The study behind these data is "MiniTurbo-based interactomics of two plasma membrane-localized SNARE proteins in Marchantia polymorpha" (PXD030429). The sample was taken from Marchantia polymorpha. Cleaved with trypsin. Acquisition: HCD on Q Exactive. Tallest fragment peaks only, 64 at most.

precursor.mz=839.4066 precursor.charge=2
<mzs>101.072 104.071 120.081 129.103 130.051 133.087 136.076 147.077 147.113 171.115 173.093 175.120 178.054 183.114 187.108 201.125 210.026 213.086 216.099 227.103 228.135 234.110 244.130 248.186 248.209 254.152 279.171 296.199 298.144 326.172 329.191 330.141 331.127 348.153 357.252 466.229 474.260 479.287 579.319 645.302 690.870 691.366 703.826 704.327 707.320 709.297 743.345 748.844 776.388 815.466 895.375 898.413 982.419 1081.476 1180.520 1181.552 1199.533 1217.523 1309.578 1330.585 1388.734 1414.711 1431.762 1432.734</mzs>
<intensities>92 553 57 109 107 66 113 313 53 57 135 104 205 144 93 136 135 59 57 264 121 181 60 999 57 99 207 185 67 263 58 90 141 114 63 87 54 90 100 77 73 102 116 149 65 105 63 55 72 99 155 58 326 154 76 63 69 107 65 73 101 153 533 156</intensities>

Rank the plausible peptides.
1. ISAPEVVSGMSGESEAK (confidence 0.99)

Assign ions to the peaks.
147.11 (y1) | 707.32 (y7) | 895.38 (y9) | 982.42 (y10) | 1081.48 (y11) | 1309.58 (y13) | 703.83 (y14(2+)) | 201.13 (b2) | 129.10 (y1-H2O) | 183.11 (b2-H2O) | 254.15 (b3-H2O) | 579.32 (b6-H2O) | 704.33 (y14(2+) 13C)

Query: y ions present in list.
y1, y7, y9, y10, y11, y13 and y14.

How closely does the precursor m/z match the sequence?
The deviation from the calculated m/z of 839.4036 is +3.5 ppm.